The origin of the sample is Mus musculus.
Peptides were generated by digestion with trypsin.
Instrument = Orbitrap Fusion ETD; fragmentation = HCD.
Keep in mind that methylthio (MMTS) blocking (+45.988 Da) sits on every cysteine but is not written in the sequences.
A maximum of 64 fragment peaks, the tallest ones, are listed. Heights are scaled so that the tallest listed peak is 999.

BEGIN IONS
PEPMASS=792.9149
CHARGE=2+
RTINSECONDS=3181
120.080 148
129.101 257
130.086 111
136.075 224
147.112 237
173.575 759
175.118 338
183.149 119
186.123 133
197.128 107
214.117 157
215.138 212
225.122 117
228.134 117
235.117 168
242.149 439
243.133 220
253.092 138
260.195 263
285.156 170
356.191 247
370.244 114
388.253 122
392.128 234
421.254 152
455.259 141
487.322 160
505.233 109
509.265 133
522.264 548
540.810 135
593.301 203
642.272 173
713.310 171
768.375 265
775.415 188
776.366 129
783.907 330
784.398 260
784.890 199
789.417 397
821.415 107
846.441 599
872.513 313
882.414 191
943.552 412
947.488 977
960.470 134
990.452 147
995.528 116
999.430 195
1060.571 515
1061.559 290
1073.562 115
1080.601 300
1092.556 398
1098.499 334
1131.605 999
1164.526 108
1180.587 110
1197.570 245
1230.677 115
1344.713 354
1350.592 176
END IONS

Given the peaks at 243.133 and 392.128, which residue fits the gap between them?
The peaks are 148.995 apart, matching cysteine (C) with methylthio (MMTS) blocking with residue mass 148.997.

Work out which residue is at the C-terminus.
K, lysine.

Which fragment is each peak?
147.112,y1 +K
260.195,y2 +L
388.253,y3 +Q
487.322,y4 +V
872.513,y8
943.552,y9 +A
1080.601,y10 +H
540.810,y10++
243.133,b2 +EL
392.128,b3 +C
642.272,b5 +LH
713.310,b6 +A
999.430,b9 +TQG
1098.499,b10 +V
1197.570,b11 +V
129.101,y1-H2O
130.086,y1-NH3
370.244,y3-H2O
225.122,b2-H2O
215.138,a2
783.907,prec-H2O++
784.398,prec-NH3++
285.156,internal QGV

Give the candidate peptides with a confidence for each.
ELCLHATQGVVQLK
ID confidence: almost certain, 99%
Alternative assignments: n/a
Likely also present: LQNVAITGPAVPYSR, charge 2, m/z 793.44; its peaks: y1 175.118, b2 242.149, b3 356.191, b4 455.259, y4 522.264, y7 789.417, y8 846.441, y9 947.488, y10 1060.571, y11 1131.605, y12 1230.677, y13 1344.713